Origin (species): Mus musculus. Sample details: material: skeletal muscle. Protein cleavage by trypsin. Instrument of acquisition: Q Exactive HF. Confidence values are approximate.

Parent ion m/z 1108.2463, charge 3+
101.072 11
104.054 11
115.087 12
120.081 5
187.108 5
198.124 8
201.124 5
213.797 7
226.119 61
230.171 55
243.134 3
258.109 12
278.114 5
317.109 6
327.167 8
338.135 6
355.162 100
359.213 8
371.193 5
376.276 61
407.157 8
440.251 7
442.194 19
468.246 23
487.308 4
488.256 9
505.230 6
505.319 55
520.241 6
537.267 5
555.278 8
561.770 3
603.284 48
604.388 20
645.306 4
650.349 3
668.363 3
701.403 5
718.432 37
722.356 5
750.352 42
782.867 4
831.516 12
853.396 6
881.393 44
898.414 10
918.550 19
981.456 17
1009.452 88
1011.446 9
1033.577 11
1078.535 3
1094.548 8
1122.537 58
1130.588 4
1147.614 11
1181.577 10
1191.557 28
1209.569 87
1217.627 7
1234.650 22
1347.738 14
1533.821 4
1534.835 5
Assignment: [TMT6plex]-EEDFMQLSPQELISVISNDSLNVEK[TMT6plex]
Match confidence: 99%
Modifications: a TMT 6/10/11-plex tag on the N-terminus and a TMT 6/10/11-plex tag on K25
Calculated monoisotopic mass: 3321.7056 Da
Error: +3.5 ppm
Explained intensity: 90%
Backbone bonds with an ion: 18 of 24
From protein: Kelch-like protein 41 (Klhl41, A2AUC9)
Annotation:
PQE internal 355.162
b6 1009.452
b8 1209.569
PQ internal 226.119
y1 376.276
b7 1122.537
y2 505.319
tag ion 230.171
b3 603.284
b5 881.393
b4 750.352
y4 718.432
b8-H2O 1191.557
PQEL internal 468.246
y9 1234.650
y3 604.388
y6 918.550
SPQE internal 442.194
a6 981.456
y10 1347.738
QE internal 258.109
y5 831.516
y7 1033.577
imm. Q 101.072
imm. M 104.054
y8 1147.614
a8 1181.577
b2 488.256
PQ-CO internal 198.124
a7 1094.548
b1 359.213
y9-NH3 1217.627
a5 853.396
SND internal 317.109
imm. F 120.081
SV internal 187.108
y4-NH3 701.403
LS internal 201.124
QEL internal 371.193
a4 722.356
y2-H2O 487.308
y8-NH3 1130.588
PQELIS internal 668.363
EL internal 243.134